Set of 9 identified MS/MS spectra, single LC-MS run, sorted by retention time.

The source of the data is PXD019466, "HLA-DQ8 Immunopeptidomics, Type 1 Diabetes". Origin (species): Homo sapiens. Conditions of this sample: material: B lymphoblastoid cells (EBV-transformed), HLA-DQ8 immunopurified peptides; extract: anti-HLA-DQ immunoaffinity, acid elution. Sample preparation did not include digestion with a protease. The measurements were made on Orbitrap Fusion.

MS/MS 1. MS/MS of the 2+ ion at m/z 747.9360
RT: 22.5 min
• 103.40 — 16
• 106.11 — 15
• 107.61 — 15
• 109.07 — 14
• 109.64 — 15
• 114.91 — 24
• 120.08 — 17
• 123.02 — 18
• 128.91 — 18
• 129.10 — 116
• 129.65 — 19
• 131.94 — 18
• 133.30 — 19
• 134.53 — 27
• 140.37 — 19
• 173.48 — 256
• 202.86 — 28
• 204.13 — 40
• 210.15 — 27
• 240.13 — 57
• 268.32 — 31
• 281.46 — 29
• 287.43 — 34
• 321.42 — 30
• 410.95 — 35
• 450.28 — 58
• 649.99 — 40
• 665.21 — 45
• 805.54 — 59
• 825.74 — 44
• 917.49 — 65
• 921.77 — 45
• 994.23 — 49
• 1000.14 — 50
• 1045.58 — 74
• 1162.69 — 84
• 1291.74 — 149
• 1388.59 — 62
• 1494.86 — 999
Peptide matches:
  KALHKAALTIDEKG, highly likely, 90%
Modified residues: none
Error: +0.6 ppm
Cleavages seen: 4 of 13
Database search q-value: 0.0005
Source protein: Alpha-1-antiproteinase (SERPINA1, P34955)
Matched peaks: 204.13 = y2+; 450.28 = b4+; 917.49 = y9+; 1045.58 = y10+; 1162.69 = b11+; 1291.74 = b12+; 1494.86 = parent+

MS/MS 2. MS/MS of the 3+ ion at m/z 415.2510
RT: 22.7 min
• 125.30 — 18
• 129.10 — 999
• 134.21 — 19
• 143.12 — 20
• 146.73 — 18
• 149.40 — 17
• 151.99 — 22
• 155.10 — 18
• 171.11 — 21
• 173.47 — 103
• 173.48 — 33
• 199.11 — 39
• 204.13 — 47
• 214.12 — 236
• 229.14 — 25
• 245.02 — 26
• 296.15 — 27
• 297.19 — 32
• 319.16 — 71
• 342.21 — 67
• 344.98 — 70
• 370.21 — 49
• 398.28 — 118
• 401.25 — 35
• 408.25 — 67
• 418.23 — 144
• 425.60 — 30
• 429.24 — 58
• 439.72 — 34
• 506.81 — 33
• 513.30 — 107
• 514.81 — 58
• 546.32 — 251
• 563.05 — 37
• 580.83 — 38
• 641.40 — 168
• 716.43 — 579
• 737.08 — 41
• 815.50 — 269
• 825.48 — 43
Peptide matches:
  SKGGVVGIKVDKG, almost certain, 99%
Modified residues: none
Error: +1.3 ppm
Cleavages seen: 7 of 12
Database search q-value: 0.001
Source protein: Fructose-bisphosphate aldolase A (ALDOA, P04075)
Matched peaks: 143.12 = internal GI-CO; 171.11 = internal GI; 199.11 = b2-NH3+; 204.13 = y2+; 214.12 = internal GGV; 319.16 = y3+; 342.21 = internal KGGV; 398.28 = internal VGIK; 401.25 = a5+; 408.25 = y8++; 418.23 = y4+; 429.24 = b5+; 514.81 = y11++; 546.32 = y5+; 641.40 = y6-H2O+; 716.43 = y7+; 815.50 = y8+

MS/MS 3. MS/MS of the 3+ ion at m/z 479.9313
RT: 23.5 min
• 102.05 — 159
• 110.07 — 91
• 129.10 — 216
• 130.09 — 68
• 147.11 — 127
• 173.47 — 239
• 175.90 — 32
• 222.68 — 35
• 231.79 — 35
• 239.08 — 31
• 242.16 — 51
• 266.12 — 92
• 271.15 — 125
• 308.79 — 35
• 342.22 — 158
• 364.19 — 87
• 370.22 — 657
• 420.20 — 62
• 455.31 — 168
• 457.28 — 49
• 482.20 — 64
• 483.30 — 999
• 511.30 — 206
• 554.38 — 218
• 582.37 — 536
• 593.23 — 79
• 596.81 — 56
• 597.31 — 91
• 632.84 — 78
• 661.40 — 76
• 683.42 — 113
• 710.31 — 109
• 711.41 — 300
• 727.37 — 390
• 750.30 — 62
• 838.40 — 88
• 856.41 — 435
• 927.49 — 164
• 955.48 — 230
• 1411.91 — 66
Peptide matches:
  RNVLVESEHQVK, almost certain, 99%
Modified residues: none
Error: -1.0 ppm
Cleavages seen: 8 of 11
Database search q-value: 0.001
Source protein: Tyrosine-protein kinase JAK1 (JAK1, P23458)
Matched peaks: 102.05 = E immonium; 110.07 = H immonium; 129.10 = y1-H2O+; 130.09 = y1-NH3+; 147.11 = y1+; 242.16 = b4++; 266.12 = internal HQ; 271.15 = b2+; 342.22 = a3+; 364.19 = y6++; 370.22 = b3+; 455.31 = a4+; 482.20 = internal SEHQ; 483.30 = b4+; 511.30 = y4+; 554.38 = a5+; 582.37 = b5+; 596.81 = b10++; 632.84 = y11-NH3++; 683.42 = a6+; 711.41 = b6+; 727.37 = y6+; 838.40 = y7-H2O+; 856.41 = y7+; 927.49 = b8+; 955.48 = y8+

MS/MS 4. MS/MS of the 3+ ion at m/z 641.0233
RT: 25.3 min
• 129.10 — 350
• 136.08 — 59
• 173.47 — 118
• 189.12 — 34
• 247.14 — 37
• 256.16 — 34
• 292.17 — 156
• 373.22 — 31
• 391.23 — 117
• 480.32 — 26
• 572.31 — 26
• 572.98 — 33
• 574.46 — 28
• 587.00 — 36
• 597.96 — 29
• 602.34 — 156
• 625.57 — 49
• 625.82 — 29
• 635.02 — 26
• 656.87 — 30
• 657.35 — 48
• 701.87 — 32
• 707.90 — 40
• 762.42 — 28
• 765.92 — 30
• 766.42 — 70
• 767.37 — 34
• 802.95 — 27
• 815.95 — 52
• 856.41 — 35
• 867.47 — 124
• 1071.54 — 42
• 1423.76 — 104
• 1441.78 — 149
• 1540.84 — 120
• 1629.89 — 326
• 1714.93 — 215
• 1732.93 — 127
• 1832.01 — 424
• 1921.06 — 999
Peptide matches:
  YKVKFLASKGHSEKEVA, highly likely, 90%
Modified residues: none
Error: +0.6 ppm
Cleavages seen: 7 of 16
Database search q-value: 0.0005
Source protein: 45 kDa calcium-binding protein (SDF4, Q9BRK5)
Matched peaks: 136.08 = Y immonium; 189.12 = y2+; 292.17 = b2+; 373.22 = b3-H2O+; 391.23 = b3+; 635.02 = parent-H2O+++; 701.87 = y13++; 765.92 = y14++; 856.41 = y8+; 1071.54 = y10+; 1629.89 = y15+; 1714.93 = b15-H2O+; 1732.93 = b15+; 1832.01 = b16+; 1921.06 = parent+

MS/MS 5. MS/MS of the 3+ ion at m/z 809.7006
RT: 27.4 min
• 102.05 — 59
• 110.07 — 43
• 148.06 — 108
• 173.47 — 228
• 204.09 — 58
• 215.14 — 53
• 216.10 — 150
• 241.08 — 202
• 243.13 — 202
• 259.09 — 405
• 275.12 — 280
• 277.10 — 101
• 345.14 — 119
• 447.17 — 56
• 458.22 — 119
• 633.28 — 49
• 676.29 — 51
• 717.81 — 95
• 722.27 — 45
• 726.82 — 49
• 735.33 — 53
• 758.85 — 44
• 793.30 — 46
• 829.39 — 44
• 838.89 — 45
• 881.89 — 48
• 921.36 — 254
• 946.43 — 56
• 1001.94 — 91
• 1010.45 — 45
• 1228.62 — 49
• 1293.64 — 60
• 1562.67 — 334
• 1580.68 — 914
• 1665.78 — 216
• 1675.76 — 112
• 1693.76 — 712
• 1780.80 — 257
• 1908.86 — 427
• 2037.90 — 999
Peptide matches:
  HHGDQM[+15.9949]AQKSQSTQISQELEE, almost certain, 99%
Modified residues: oxidation on M6
Error: +1.3 ppm
Cleavages seen: 14 of 20
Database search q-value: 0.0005
Source protein: Low affinity immunoglobulin epsilon Fc receptor (FCER2, P06734)
Matched peaks: 102.05 = E immonium; 110.07 = H immonium; 148.06 = y1+; 215.14 = internal EL-CO; 216.10 = internal SQ; 243.13 = internal EL; 259.09 = y2-H2O+; 275.12 = b2+; 277.10 = y2+; 345.14 = internal SQE; 447.17 = b4+; 458.22 = internal ISQE; 676.29 = b12++; 717.81 = b13-H2O++; 722.27 = b6+; 726.82 = b13++; 793.30 = b7+; 829.39 = y7-H2O+; 881.89 = b16-H2O++; 921.36 = b8+; 1010.45 = b18-H2O++; 1562.67 = b14-H2O+; 1580.68 = b14+; 1665.78 = a15+; 1675.76 = b15-H2O+; 1693.76 = b15+; 1780.80 = b16+; 1908.86 = b17+; 2037.90 = b18+

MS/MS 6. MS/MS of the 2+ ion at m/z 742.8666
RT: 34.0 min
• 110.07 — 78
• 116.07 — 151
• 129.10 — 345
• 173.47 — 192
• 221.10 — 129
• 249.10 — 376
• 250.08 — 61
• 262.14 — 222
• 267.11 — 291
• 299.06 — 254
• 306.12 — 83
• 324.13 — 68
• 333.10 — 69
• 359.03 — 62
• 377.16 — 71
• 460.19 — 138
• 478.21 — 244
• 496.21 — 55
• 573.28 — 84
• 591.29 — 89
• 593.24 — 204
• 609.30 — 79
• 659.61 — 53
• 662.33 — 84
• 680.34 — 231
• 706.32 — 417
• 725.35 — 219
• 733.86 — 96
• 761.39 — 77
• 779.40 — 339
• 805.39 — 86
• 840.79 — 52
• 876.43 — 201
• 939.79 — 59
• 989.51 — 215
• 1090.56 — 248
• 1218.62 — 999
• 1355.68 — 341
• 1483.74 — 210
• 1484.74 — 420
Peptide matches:
  EHGATLAVIDSEKD, almost certain, 99%
Modified residues: none
Error: +2.2 ppm
Cleavages seen: 11 of 13
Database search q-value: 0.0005
Source protein: Early activation antigen CD69 (CD69, Q07108)
Matched peaks: 110.07 = H immonium; 249.10 = b2-H2O+; 262.14 = y2+; 267.11 = b2+; 306.12 = b3-H2O+; 324.13 = b3+; 377.16 = b4-H2O+; 478.21 = y4+; 496.21 = b5+; 591.29 = b6-H2O+; 593.24 = y5+; 609.30 = b6+; 662.33 = b7-H2O+; 680.34 = b7+; 706.32 = y6+; 733.86 = parent-H2O++; 761.39 = b8-H2O+; 779.40 = b8+; 805.39 = y7+; 876.43 = y8+; 989.51 = y9+; 1090.56 = y10+; 1218.62 = y12+; 1355.68 = y13+

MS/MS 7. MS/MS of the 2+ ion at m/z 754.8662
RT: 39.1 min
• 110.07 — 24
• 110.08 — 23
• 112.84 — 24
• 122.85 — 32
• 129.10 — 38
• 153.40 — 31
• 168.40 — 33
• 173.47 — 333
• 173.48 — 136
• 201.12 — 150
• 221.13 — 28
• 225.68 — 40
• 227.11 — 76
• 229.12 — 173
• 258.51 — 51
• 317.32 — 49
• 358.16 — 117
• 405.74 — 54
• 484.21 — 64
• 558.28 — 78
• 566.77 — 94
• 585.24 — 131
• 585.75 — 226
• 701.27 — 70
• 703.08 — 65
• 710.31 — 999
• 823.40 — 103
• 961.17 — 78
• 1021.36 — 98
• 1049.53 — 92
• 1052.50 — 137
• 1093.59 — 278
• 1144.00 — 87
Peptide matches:
  VEEVTQIPQEEHA, almost certain, 99%
Modified residues: none
Error: +1.6 ppm
Cleavages seen: 7 of 12
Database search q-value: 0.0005
Source protein: Disintegrin and metalloproteinase domain-containing protein 10 (ADAM10, O14672)
Matched peaks: 110.07 = H immonium; 201.12 = a2+; 227.11 = y2+; 229.12 = b2+; 358.16 = b3+; 484.21 = internal PQEE; 558.28 = b5+; 710.31 = y6+; 823.40 = y7+; 1052.50 = y9+

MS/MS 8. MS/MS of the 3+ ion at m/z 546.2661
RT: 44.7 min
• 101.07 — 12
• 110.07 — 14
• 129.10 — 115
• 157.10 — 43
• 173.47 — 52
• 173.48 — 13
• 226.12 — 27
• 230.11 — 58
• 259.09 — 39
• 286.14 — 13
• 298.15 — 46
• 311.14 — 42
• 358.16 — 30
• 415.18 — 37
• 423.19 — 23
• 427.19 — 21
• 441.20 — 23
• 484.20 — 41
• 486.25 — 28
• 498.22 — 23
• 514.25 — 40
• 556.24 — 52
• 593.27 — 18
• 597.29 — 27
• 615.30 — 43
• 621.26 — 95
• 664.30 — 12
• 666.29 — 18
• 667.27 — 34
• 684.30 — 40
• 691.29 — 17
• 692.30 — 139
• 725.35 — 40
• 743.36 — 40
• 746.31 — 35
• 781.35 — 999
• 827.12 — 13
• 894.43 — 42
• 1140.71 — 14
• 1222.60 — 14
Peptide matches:
  GVEEVTQIPQEEHAA, almost certain, 99%
Modified residues: none
Error: +1.5 ppm
Cleavages seen: 11 of 14
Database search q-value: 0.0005
Source protein: Disintegrin and metalloproteinase domain-containing protein 10 (ADAM10, O14672)
Matched peaks: 101.07 = Q immonium; 110.07 = H immonium; 129.10 = a2+; 157.10 = b2+; 226.12 = internal PQ; 230.11 = internal TQ; 259.09 = internal EE; 286.14 = b3+; 298.15 = y3+; 358.16 = internal VEE; 415.18 = b4+; 427.19 = y4+; 484.20 = internal PQEE; 486.25 = a5+; 514.25 = b5+; 556.24 = y5+; 597.29 = b6-H2O+; 615.30 = b6+; 621.26 = internal PQEEH; 666.29 = y6-H2O+; 667.27 = y6-NH3+; 684.30 = y6+; 692.30 = internal PQEEHA; 725.35 = b7-H2O+; 743.36 = b7+; 781.35 = y7+; 894.43 = y8+; 1222.60 = y11+

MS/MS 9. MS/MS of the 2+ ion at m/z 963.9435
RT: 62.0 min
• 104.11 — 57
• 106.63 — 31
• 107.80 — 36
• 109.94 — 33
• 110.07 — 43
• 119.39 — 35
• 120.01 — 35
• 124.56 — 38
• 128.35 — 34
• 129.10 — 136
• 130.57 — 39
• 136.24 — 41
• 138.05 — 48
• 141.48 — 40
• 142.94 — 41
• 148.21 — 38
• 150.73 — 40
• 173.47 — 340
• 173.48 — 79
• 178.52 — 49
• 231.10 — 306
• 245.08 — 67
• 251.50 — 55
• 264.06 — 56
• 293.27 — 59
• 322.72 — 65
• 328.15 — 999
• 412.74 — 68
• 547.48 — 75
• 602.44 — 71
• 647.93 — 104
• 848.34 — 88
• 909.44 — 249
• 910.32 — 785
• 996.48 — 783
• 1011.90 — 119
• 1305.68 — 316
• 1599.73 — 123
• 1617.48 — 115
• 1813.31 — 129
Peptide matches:
  [+42.0106]-M[+15.9949]DETSPLVSPERAQPPD, highly likely, 90%
Modified residues: acetylation on the N-terminus and oxidation on M1
Error: +2.5 ppm
Cleavages seen: 5 of 16
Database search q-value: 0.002
Source protein: Phosphatidylinositol 4-kinase type 2-alpha (PI4K2A, Q9BTU6)
Matched peaks: 231.10 = y2+; 245.08 = internal DE; 328.15 = y3+; 909.44 = y8+; 996.48 = y9+; 1305.68 = y12+; 1599.73 = b14+